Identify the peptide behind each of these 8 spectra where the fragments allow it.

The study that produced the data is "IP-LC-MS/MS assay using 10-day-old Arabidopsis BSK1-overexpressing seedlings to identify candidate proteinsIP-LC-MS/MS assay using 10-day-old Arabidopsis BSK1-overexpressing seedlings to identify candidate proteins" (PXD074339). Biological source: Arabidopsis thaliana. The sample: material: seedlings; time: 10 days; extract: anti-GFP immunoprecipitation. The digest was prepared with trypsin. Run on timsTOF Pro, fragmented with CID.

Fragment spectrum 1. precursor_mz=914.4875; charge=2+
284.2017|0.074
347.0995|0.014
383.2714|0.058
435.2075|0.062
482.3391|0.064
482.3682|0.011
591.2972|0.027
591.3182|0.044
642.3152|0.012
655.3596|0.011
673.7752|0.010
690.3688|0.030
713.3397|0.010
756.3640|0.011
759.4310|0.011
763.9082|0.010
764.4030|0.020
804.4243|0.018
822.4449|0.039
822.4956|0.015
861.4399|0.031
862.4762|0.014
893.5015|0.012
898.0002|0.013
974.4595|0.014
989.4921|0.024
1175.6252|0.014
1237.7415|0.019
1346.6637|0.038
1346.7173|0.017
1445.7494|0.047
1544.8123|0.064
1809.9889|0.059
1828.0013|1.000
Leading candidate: AIVVVGDK[+57.0215]QGNVGVGC[+57.0215]AK (prob. 55%); else AIVVVGD[+57.0215]KQGNVGVGC[+57.0215]AK (prob. 20%)
Fragment assignments for the leading candidate:
435.2075 y(4)
591.2972 y(6)
690.3688 y(7)
804.4243 y(8)
861.4399 y(9)
989.4921 y(10)
1346.6637 y(13)
1445.7494 y(14)
1544.8123 y(15)
822.4449 y(16)^2
284.2017 b(3)
383.2714 b(4)
482.3391 b(5)
763.9082 y(15)-H2O^2
764.4030 y(15)-NH3^2
822.4956 b(8)-NH3
1828.0013 prec

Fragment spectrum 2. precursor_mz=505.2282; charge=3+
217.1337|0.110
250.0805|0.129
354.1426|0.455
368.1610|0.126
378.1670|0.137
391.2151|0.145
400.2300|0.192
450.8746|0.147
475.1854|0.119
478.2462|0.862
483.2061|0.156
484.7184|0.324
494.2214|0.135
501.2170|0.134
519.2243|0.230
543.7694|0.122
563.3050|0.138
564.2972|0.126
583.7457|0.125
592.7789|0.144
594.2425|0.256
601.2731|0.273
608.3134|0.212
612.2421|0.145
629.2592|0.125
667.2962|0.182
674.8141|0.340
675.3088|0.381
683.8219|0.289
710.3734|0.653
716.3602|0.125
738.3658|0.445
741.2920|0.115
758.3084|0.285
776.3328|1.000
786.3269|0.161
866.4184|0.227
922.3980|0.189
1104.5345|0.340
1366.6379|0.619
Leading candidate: FSRSPYQEHTDF (prob. 90%)
Fragment assignments:
519.2243 y(4)
776.3328 y(6)
1366.6379 y(11)
683.8219 y(11)^2
391.2151 b(3)
478.2462 b(4)
738.3658 b(6)
866.4184 b(7)
674.8141 b(11)^2
501.2170 y(4)-H2O
758.3084 y(6)-H2O
675.3088 y(11)-NH3^2
710.3734 a(6)
354.1426 internal-HTD
368.1610 internal-EHT

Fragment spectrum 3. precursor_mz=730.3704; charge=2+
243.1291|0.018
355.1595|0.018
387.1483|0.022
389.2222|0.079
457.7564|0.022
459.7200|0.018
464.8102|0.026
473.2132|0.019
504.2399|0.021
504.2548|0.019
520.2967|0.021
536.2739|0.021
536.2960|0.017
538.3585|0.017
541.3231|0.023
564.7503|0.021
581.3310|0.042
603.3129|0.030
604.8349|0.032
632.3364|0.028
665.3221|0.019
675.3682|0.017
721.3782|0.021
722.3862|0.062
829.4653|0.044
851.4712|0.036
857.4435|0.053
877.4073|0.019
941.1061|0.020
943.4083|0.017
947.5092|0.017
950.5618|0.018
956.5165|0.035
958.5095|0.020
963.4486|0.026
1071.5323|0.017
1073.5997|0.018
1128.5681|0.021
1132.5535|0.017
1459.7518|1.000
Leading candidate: C[+39.9949]SRPLFIVDNQK (prob. 40%)
Fragment assignments:
389.2222 y(3)
504.2399 y(4)
603.3129 y(5)
1073.5997 y(9)
387.1483 b(3)
857.4435 b(7)
956.5165 b(8)
1071.5323 b(9)
536.2739 b(9)^2
721.3782 prec-H2O^2
1459.7518 prec

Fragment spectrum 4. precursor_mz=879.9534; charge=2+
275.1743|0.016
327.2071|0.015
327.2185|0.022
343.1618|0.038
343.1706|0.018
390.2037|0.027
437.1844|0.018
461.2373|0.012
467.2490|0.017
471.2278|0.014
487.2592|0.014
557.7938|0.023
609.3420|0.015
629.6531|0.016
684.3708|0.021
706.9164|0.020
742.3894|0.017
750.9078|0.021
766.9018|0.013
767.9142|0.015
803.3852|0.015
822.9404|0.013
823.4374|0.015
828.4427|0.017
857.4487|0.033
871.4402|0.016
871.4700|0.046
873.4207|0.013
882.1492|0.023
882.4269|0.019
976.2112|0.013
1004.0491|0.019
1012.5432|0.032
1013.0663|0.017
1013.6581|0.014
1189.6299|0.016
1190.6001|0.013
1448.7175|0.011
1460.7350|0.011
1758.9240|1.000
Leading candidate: NLAGDVIGTRTEAADAK[+57.0215] (prob. 30%); else NLAGDVIGTRTEAAD[+57.0215]AK (prob. 5%)
Fragment assignments for the leading candidate:
275.1743 y(2)
390.2037 y(3)
461.2373 y(4)
1189.6299 y(11)
1460.7350 y(14)
822.9404 y(16)^2
471.2278 b(5)
823.4374 b(9)-H2O
871.4402 prec-NH3^2
1758.9240 prec

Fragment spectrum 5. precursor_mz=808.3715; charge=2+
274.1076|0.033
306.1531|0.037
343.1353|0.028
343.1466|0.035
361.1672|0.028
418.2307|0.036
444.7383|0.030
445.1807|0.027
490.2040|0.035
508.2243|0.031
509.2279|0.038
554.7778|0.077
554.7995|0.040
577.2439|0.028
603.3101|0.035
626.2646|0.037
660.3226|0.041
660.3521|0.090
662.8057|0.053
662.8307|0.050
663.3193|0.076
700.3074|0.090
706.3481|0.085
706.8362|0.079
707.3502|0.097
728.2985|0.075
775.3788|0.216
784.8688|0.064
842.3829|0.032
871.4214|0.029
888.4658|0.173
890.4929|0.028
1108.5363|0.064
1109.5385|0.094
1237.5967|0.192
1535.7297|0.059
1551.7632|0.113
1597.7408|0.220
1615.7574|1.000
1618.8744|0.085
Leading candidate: GFSSEGYIDGK[+57.0215]NER (prob. 50%); else GFSSEGYIDGKNE[+57.0215]R (prob. 20%)
Fragment assignments for the leading candidate:
660.3521 y(5)
775.3788 y(6)
888.4658 y(7)
444.7383 y(7)^2
1108.5363 y(9)
554.7778 y(9)^2
1237.5967 y(10)
662.8057 y(11)^2
706.3481 y(12)^2
728.2985 b(7)
490.2040 b(5)-H2O
700.3074 a(7)
1615.7574 prec
274.1076 internal-SEG

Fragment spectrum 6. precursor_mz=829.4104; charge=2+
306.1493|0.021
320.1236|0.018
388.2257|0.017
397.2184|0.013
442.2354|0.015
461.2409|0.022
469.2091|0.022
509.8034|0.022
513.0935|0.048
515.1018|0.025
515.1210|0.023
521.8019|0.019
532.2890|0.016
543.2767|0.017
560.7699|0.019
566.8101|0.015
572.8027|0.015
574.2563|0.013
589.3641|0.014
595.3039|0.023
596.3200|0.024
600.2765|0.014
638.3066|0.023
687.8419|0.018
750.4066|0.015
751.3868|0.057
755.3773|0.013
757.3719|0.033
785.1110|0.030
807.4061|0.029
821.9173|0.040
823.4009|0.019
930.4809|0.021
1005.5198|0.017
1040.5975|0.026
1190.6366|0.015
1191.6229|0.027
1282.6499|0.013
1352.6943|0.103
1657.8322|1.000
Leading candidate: GTFYGKTEEK[+57.0215]EPSK (prob. 15%); else GTFYGKTEE[+57.0215]KEPSK (prob. 5%); else GTFYGKTE[+57.0215]EKEPSK (prob. 5%); else GTFYGKTEEKEPSK[+57.0215] (prob. 5%)
Fragment assignments for the leading candidate:
566.8101 y(9)^2
595.3039 y(10)^2
1352.6943 y(11)
306.1493 b(3)
469.2091 b(4)
755.3773 b(7)
442.2354 y(4)-H2O
757.3719 y(6)-NH3

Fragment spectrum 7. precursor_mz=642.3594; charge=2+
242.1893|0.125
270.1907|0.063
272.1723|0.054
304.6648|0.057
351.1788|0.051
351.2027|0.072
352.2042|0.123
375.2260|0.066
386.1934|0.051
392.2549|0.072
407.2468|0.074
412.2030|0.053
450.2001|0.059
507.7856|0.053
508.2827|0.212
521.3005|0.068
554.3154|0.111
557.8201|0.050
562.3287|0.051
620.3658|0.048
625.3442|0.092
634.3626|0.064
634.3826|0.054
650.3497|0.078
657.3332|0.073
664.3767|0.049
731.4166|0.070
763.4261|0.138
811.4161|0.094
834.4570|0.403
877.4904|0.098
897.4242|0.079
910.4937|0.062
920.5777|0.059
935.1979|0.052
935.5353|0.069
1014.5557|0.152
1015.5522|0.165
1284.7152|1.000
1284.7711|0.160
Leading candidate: [+57.0215]-IVHNIEAVFGK (prob. 35%); else IVH[+57.0215]NIEAVFGK (prob. 35%)
Fragment assignments for the leading candidate:
351.2027 y(3)
521.3005 y(5)
650.3497 y(6)
763.4261 y(7)
877.4904 y(8)
1014.5557 y(9)
407.2468 b(3)
634.3626 b(5)
834.4570 b(7)
242.1893 a(2)
351.1788 internal-VHN
1015.5522 y(9) 13C

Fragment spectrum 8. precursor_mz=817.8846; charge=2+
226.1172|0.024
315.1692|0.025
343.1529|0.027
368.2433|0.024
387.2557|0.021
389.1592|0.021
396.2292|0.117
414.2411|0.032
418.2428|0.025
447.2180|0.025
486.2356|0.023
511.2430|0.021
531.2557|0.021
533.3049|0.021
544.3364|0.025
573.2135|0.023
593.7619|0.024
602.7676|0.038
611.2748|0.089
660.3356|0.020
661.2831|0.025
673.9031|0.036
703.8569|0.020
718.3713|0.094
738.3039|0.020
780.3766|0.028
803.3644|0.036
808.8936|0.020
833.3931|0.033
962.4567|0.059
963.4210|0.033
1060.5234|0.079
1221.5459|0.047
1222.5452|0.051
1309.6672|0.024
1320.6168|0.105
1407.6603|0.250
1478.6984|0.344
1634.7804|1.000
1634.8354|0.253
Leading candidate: GVASVC[+57.0215]VEDWNN[+0.9840]RK (prob. 80%); else GVASVC[+57.0215]VEDWN[+0.9840]NRK (prob. 10%)
Fragment assignments for the leading candidate:
418.2428 y(3)
718.3713 y(5)
833.3931 y(6)
962.4567 y(7)
531.2557 y(8)^2
1221.5459 y(9)
611.2748 y(9)^2
1320.6168 y(10)
1407.6603 y(11)
1478.6984 y(12)
315.1692 b(4)
414.2411 b(5)
602.7676 y(9)-NH3^2
780.3766 y(13)-H2O^2
396.2292 b(5)-H2O
808.8936 prec-H2O^2
1634.7804 prec
1222.5452 y(9) 13C